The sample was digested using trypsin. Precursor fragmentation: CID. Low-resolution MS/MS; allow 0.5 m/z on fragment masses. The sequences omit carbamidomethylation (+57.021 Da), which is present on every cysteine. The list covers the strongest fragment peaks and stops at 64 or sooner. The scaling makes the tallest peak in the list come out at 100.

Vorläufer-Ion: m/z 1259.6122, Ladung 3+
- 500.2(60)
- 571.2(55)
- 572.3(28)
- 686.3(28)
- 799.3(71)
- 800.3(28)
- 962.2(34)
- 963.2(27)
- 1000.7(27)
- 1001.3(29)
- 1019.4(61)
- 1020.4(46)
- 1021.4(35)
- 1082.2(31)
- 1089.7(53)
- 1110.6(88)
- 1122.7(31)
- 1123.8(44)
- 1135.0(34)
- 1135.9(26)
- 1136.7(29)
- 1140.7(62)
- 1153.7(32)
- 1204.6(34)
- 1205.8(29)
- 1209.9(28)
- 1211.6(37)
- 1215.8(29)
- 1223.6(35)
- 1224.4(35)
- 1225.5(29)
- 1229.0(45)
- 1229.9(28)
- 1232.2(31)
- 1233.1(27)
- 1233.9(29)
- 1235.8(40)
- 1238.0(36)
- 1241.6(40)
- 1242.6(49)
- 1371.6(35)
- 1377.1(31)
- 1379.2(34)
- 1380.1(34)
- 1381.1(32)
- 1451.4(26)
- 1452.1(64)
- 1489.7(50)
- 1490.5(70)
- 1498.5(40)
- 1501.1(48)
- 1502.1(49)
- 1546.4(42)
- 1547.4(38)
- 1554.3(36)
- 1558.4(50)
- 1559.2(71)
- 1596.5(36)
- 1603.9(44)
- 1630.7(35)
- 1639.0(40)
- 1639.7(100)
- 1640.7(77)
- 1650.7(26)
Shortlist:
1. LVTVEEGFPQHGVGAEICASVVEDSFGYLDAPVER (0.90)
Molecular formula: C167H254N42O56S
Calculated mass: 3775.8040 Da
Mass error: +2.9 ppm
Matched intensity: 33%
Matched peaks:
m/z 500.2: y4
m/z 571.2: y5
m/z 686.3: y6
m/z 799.3: y7
m/z 800.3: y7+i
m/z 962.2: y8 or b18^2
m/z 1001.3: y9-H2O
m/z 1019.4: y9
m/z 1020.4: y9+i
m/z 1140.7: b22^2
m/z 1242.6: y23^2
m/z 1452.1: y27^2
m/z 1489.7: b28^2
m/z 1546.4: b29^2
m/z 1596.5: y14
m/z 1603.9: b30^2
m/z 1639.7: b31^2
m/z 1650.7: b16